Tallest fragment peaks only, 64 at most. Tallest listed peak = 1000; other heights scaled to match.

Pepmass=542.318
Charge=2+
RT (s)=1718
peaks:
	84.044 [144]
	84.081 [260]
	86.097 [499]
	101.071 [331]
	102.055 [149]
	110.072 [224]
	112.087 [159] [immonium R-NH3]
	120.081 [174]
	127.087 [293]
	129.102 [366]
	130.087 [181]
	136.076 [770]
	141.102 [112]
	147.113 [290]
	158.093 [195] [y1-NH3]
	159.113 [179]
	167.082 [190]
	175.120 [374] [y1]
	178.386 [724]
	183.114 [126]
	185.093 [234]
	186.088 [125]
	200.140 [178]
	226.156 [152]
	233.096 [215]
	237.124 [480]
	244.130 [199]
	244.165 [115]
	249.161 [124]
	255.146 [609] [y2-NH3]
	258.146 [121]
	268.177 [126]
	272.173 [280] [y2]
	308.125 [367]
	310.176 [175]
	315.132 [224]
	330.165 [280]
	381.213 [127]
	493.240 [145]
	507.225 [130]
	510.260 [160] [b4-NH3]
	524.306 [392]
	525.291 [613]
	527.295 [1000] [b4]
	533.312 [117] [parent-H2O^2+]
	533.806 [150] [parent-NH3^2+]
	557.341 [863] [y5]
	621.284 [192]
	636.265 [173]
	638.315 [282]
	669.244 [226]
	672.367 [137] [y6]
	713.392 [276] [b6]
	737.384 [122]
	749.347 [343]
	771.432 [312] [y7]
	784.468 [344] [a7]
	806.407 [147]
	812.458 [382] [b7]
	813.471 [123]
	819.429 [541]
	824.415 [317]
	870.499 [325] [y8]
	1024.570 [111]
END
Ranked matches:
1) [Carbamidomethyl]-RVVDVSVPR (highly likely, 85%)
Mods: carbamidomethylation on the N-terminus | Theoretical neutral mass: 1082.6196 Da | Bonds covered: 7 of 8 | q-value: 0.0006 | Taxon: Homo sapiens | Measured neutral mass: 1082.621 Da | Residues the ladder does not order: V5-S6

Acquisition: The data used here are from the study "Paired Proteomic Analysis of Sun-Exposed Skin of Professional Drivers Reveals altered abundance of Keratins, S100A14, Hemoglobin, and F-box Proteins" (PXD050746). The sample derives from Homo sapiens. Facial skin collected by microdermabrasion-like sampling; bead-vortex lysis, RapiGest extraction, reduction, alkylation, trypsin digestion, desalting; nanoLC-MS/MS data-dependent acquisition on Orbitrap Fusion Lumos, label-free XIC quantitation in PatternLab V. Sample conditions: material: facial skin (microdermabrasion sample). The digestion used trypsin. The peptide ions were fragmented by HCD; the mass spectrometer was Orbitrap Fusion Lumos.